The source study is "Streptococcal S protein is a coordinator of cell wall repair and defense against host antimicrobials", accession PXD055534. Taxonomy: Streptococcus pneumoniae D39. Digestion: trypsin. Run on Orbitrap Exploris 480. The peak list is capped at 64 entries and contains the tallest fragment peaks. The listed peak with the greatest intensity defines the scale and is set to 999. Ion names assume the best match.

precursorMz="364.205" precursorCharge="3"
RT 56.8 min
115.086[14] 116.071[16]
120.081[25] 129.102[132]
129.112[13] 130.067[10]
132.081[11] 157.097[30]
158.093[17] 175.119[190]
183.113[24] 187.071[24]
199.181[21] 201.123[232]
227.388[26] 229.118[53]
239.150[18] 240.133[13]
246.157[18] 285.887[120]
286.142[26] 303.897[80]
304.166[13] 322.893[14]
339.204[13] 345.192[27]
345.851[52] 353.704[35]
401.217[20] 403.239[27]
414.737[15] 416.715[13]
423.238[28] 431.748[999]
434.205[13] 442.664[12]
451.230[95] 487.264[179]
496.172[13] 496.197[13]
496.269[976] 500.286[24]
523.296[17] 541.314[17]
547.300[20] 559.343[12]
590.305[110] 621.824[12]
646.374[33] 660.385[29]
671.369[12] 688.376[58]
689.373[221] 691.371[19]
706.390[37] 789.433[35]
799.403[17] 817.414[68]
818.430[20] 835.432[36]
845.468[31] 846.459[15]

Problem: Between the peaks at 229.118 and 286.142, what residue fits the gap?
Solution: The separation is 57.024, consistent with glycine (G) at residue mass 57.021.

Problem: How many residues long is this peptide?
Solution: It contains 9 residues.

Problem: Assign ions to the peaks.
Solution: 431.75 = y7++; 496.27 = y8++; 201.12 = a2; 689.37 = y5-NH3; 175.12 = y1; 487.26 = y8-H2O++; 129.10 = int. GV-CO; 590.31 = y4-NH3; 451.23 = y3; 229.12 = b2; 353.70 = y5++; 845.47 = y7-NH3; 157.10 = int. GV; 423.24 = y7-NH3++; 403.24 = y6++; 345.19 = y5-NH3++; 286.14 = b3; 120.08 = imm F; 187.07 = int. EG; 158.09 = y1-NH3; 304.17 = y2; 434.21 = y3-NH3; 129.11 = imm R

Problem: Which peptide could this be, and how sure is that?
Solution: VEGVVRFER - 0.99

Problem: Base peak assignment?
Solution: You are looking at y7++ at m/z 431.748, which corresponds to the last 7 residues (GVVRFER), charge 2+.

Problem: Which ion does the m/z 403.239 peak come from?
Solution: The peak at m/z 403.239 is y6++: the last 6 residues (VVRFER), charge 2+.

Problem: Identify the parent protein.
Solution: Large ribosomal subunit protein bL27 (rpmA, Q04KI2), residues 74 to 82.

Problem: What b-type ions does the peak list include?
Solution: b2 and b3.